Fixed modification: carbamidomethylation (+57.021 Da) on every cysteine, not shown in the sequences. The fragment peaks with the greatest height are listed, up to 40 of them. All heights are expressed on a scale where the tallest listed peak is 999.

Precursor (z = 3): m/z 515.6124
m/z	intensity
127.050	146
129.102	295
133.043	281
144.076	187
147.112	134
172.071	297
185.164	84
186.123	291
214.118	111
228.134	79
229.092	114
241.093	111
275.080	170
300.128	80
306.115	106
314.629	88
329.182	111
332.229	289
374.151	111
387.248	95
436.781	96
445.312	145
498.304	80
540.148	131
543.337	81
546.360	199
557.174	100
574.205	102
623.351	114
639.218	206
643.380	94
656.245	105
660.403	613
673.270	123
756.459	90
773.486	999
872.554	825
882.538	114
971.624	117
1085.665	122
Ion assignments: 147.11 y1 +K, 332.23 y3 +GK, 445.31 y4 +L, 546.36 y5 +T, 660.40 y6 +N, 773.49 y7 +I, 387.25 y7 2+, 872.55 y8 +V, 436.78 y8 2+, 971.62 y9 +V, 1085.67 y10 +N, 543.34 y10 2+, 623.35 y11 2+ +C, 172.07 b2 +NG, 229.09 b3 +G, 300.13 b4 +A, 574.21 b6 +CN, 673.27 b7 +V, 129.10 y1-H2O, 643.38 y6-NH3, 756.46 y7-NH3, 557.17 b6-NH3, 656.25 b7-NH3, 144.08 a2, 186.12 int. GK, 214.12 int. NV, 228.13 int. IN, 275.08 int. CN, 329.18 int. INT, 374.15 int. CNV, 133.04 imm C(cam)
Candidate sequences: {"NGGACNVVINTLGKK": "99%"}
Modifications: only the fixed ones; Chemical formula: C64H113N21O21S; Theoretical neutral mass: 1543.8141 Da; Precursor error: +0.8 ppm; Backbone bonds with an ion: 12 of 14; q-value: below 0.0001; Observed mass: 1543.815 Da; Order taken from the database: N1-G2, G13-K14

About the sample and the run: The peptides result from digestion with trypsin. Spectrometer: Orbitrap Exploris 480.